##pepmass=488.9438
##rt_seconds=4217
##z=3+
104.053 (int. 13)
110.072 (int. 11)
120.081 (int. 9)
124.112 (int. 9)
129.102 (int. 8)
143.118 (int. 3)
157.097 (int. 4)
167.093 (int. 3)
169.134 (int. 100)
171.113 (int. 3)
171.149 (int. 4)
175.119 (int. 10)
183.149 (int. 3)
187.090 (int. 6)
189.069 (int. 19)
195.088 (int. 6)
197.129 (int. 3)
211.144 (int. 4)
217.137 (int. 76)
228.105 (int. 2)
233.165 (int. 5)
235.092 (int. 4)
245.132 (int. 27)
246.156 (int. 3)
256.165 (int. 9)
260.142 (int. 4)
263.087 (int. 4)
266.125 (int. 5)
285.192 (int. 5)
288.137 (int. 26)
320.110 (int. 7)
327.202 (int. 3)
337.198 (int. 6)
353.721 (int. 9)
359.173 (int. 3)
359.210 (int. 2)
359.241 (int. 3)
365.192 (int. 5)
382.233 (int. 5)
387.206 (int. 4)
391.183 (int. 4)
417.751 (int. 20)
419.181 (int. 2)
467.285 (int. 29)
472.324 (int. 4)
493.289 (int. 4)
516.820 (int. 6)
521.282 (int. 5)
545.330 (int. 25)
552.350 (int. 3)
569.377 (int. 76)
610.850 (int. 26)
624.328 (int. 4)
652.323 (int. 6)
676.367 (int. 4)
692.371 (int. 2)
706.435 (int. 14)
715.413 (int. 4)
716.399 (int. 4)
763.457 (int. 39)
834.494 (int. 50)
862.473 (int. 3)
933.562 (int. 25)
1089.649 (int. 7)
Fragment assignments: 104.053 M immonium; 110.072 H immonium; 129.102 internal GV-CO; 143.118 internal VA-CO; 157.097 internal GV; 167.093 internal GH-CO; 171.113 internal VA; 175.119 y1; 183.149 internal PI-CO; 189.069 internal MG; 195.088 internal GH; 211.144 internal PI; 217.137 a2; 235.092 internal MM-CO; 245.132 b2; 246.156 y2; 256.165 internal GVV; 263.087 internal MM; 266.125 internal AGH; 285.192 y5²⁺; 288.137 internal MGV; 320.110 internal MMG; 327.202 internal GVVA; 353.721 y6²⁺; 359.241 y3; 365.192 internal VAGH; 382.233 y7²⁺; 387.206 internal MGVV; 417.751 y8²⁺; 419.181 internal MMGV; 467.285 y9²⁺; 472.324 y4; 516.820 y10²⁺; 545.330 y11²⁺; 552.350 y5-NH3; 569.377 y5; 610.850 y12²⁺; 676.367 y13²⁺; 706.435 y6; 763.457 y7; 834.494 y8; 933.562 y9; 1089.649 y11
Sequences that fit:
#1 LMMGVVAGHPILAR | firm, 99%
PTMs: none
Chemical formula: C65H113N19O15S2
Monoisotopic mass: 1463.8105 Da
Share of listed intensity explained: 77%
Source protein: 3-phosphoshikimate 1-carboxyvinyltransferase (aroA, A0ABX6EFB3)
Protein positions: 110-123

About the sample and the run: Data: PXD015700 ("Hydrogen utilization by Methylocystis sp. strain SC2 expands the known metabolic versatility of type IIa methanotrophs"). The sample under study is from Methylocystis hydrogenophila. The sample: strain: SC2; material: cells. Proteolysis: trypsin. The experiment used Q Exactive as its mass spectrometer.